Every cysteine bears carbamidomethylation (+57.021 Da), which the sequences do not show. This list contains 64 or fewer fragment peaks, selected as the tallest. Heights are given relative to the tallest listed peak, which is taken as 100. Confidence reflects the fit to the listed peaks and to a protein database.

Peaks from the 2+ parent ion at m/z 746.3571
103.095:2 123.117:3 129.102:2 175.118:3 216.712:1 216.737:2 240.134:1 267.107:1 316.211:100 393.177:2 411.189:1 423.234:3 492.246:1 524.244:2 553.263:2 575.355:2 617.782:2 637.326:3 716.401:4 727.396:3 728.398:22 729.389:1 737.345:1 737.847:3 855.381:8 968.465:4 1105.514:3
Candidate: KEEHLSTEDFTR
How sure: high
Close rivals: none
Chemical formula: C63H98N18O24
Bonds covered: 6 of 11
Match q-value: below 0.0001
Source protein: Villin-1 (Vil1, Q62468)
Position in protein: 789-800
Taxon: Mus musculus
Labelled peaks: 175.118 y(1), 240.134 b(2)-H2O, 423.234 y(3), 524.244 b(4), 553.263 y(9)²⁺, 617.782 y(10)²⁺, 637.326 b(5), 737.345 p-H2O²⁺, 737.847 p-NH3²⁺, 855.381 y(7), 968.465 y(8), 1105.514 y(9)

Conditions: This sample is of Mus musculus origin. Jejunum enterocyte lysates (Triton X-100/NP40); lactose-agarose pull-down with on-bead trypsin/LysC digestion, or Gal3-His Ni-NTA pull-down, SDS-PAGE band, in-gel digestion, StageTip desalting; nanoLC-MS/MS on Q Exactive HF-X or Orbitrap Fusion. Sample details: strain: C57BL/6; material: jejunum enterocytes. The proteins underwent trypsin digestion. Note that fragmentation was by HCD.